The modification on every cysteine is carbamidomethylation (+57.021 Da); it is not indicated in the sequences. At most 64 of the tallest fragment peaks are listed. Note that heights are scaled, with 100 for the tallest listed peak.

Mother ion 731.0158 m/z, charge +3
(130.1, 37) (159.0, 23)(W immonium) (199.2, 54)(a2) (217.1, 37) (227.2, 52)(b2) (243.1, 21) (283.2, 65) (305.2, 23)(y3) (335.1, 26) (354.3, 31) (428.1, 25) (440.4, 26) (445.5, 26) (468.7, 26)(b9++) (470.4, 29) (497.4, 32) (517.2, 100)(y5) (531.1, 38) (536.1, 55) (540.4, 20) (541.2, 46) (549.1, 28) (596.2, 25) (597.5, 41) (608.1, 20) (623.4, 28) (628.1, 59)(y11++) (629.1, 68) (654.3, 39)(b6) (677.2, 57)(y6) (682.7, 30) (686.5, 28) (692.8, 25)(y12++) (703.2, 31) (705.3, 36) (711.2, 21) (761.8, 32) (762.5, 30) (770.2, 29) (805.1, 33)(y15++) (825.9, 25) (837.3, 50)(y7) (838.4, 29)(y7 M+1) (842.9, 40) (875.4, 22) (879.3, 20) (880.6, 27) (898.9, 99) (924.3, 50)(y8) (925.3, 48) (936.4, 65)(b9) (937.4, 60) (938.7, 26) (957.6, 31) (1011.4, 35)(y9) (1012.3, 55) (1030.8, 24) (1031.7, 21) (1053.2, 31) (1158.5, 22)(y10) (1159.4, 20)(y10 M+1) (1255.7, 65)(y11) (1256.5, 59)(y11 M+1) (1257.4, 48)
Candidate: LLLGWAPGQPFSSCCPDTGK [confident]
Modified residues: only the fixed ones
Monoisotopic mass: 2190.0238 Da
Matched intensity: 37%
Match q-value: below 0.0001
Source protein: 2-(3-amino-3-carboxypropyl)histidine synthase subunit 2 (DPH2, Q9BQC3)
Location: 237-256
Taxon: Homo sapiens
Observed mass: 2190.026 Da
Order taken from the database: L3-W5, P7-G8, P16-D17, T18-K20

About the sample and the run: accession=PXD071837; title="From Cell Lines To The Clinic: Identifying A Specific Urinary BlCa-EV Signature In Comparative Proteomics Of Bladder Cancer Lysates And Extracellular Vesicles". organism=Homo sapiens. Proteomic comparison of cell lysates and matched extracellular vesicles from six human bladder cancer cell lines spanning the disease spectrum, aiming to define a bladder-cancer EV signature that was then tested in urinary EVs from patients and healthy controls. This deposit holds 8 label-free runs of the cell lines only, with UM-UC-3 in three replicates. Cleavage enzyme: trypsin. Acquisition details: instrument Orbitrap Eclipse, fragmentation HCD. Fragment m/z values are accurate only to about 0.5.